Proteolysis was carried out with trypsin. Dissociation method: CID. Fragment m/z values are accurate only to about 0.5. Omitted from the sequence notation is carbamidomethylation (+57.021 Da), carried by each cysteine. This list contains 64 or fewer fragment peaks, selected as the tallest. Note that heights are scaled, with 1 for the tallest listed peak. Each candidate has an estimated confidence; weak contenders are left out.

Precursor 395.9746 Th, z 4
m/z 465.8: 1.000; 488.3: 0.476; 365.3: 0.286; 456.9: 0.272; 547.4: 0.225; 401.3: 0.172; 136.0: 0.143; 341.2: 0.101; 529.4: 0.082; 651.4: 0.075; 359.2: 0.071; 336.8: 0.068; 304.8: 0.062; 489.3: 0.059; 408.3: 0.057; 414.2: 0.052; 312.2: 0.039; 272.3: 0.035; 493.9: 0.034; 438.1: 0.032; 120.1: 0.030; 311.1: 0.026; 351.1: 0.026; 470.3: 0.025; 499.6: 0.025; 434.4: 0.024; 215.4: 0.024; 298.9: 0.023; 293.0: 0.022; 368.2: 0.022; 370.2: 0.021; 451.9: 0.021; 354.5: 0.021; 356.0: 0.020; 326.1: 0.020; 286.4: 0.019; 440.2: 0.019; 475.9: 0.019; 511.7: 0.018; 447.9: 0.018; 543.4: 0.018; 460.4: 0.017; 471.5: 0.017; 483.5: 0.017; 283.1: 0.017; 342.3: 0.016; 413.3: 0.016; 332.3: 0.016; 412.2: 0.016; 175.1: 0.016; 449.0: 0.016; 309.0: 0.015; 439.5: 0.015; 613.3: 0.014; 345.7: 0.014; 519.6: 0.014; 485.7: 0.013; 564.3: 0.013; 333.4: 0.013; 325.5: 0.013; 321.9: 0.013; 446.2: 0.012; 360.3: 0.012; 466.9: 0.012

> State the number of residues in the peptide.
Residues: 12.

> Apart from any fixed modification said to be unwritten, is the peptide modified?
Negative.

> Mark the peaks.
120.1 [imm F]; 136.0 [imm Y]; 341.2 [b3]; 365.3 [y8³⁺]; 401.3 [y6²⁺]; 456.9 [y7-H2O²⁺]; 465.8 [y7²⁺]; 470.3 [b4-H2O]; 488.3 [b4]; 489.3 [b4+i]; 547.4 [y8²⁺]; 651.4 [b5]

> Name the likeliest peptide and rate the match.
- KVLFYEEELVRR | 99%

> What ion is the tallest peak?
Peak at m/z 465.8, assigned y7²⁺: the last 7 residues (EEELVRR), charge 2+.